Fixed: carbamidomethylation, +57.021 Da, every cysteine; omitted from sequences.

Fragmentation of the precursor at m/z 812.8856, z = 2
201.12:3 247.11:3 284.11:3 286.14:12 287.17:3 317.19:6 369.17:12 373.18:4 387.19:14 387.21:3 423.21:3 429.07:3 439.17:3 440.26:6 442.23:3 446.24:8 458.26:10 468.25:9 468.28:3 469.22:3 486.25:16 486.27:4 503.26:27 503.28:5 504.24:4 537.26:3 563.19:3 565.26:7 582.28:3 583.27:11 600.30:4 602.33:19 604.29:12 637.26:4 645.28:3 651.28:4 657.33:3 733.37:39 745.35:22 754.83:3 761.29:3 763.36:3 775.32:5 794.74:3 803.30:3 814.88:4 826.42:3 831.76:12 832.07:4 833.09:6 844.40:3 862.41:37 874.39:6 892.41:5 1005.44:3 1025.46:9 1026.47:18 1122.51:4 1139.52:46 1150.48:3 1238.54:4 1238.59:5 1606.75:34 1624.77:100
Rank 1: LGDTVNYEMVGEAAR
Confidence: secure, 99%
PTMs: none
Chemical formula: C68H109N19O25S
Precursor error: +0.2 ppm
Backbone bonds with an ion: 10 of 14
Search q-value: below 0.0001
Protein: 7,8-dihydroneopterin aldolase (CCNA_00421, A0A0H3C4M3)
Taxon: Caulobacter vibrioides
Observed mass: 1623.757 Da
Stretches of unproven order: L1-D3, A13-R15
Ion assignments:
317.19	y3 +AAR
446.24	y4 +E
503.26	y5 +G
602.33	y6 +V
733.37	y7 +M
862.41	y8 +E
1025.46	y9 +Y
1139.52	y10 +N
1238.59	y11 +V
286.14	b3 +LGD
387.19	b4 +T
486.25	b5 +V
600.30	b6 +N
763.36	b7 +Y
892.41	b8 +E
1122.51	b10 +MV
844.40	y8-H2O
369.17	b4-H2O
468.25	b5-H2O
582.28	b6-H2O
583.27	b6-NH3
745.35	b7-H2O
874.39	b8-H2O
1005.44	b9-H2O
458.26	a5
1624.77	prec
201.12	internal-TV

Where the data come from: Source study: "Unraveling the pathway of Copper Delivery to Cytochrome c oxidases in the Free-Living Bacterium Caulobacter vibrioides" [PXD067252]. Sampled organism(s): Caulobacter vibrioides NA1000. Sample details: strain: NA1000; material: whole cells. Digestion: trypsin. Data were collected on timsTOF Pro.